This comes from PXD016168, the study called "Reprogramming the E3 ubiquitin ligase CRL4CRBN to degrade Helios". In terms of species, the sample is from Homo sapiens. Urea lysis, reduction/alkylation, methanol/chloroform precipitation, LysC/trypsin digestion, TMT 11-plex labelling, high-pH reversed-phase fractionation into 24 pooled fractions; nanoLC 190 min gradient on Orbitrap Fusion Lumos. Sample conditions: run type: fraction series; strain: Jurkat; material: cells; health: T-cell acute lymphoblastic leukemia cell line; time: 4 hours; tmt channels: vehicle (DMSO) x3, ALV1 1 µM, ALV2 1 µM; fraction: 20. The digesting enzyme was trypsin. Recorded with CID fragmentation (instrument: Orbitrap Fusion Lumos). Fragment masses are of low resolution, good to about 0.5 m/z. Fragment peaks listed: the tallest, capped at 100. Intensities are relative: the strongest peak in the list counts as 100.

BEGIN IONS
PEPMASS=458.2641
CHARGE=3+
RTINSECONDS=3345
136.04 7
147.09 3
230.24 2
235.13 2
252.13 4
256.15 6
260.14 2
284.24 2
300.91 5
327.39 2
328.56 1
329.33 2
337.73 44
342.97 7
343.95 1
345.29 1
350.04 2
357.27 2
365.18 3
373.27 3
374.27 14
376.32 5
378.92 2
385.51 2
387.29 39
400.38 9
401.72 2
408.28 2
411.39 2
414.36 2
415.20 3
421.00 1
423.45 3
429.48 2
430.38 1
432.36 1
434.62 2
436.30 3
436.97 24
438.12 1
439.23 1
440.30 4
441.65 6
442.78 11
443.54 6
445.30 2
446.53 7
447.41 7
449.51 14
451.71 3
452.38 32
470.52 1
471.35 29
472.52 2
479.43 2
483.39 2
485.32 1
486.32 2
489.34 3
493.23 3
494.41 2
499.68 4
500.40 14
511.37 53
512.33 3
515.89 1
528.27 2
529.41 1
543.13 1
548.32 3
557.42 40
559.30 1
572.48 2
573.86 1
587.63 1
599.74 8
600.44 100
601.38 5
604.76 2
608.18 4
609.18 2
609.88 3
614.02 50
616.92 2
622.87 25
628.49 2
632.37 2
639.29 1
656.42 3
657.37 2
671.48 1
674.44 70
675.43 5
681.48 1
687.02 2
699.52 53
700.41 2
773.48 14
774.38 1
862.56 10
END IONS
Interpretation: none found